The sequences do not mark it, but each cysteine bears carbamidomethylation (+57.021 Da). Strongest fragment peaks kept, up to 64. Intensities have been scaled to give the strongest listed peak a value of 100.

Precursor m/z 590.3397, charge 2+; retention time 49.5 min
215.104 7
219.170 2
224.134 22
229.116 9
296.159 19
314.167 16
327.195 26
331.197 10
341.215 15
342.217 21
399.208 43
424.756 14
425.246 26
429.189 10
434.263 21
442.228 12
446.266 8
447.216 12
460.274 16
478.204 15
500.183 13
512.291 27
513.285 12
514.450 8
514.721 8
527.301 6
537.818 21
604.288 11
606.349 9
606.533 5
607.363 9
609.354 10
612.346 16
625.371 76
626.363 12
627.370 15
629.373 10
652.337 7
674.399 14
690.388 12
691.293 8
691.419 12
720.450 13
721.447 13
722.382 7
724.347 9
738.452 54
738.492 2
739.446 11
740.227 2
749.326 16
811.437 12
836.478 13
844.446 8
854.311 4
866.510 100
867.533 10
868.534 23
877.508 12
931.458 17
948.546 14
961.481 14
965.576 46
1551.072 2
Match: DVVQLLLSHR
How sure: 0.99
Modified residues: none; Precursor mass error: -10.4 ppm; Share of listed intensity explained: 47%; Backbone bonds with an ion: 6 of 9; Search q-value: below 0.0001; Measured neutral mass: 1178.665 Da
Peaks accounted for: 866.51: y7; 625.37: y5; 738.45: y6; 965.58: y8; 399.21: y3; 512.29: y4; 425.25: y7-NH3^2; 296.16: b3-H2O; 314.17: b3; 341.22: internal VQL; 424.76: y7-H2O^2; 948.55: y8-NH3; 720.45: y6-H2O; 442.23: b4; 607.36: y5-H2O; 215.10: b2

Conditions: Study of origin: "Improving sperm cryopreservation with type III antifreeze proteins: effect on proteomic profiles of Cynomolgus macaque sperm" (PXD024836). The study asks how antifreeze protein III (AFP III) protects cynomolgus macaque sperm during cryopreservation. Sperm proteomes of three groups were compared: fresh sperm, sperm frozen-thawed without AFP III, and sperm frozen-thawed with 0.1 µg/ml AFP III. Proteins were cut into peptides with trypsin. Which instrument? timsTOF Pro.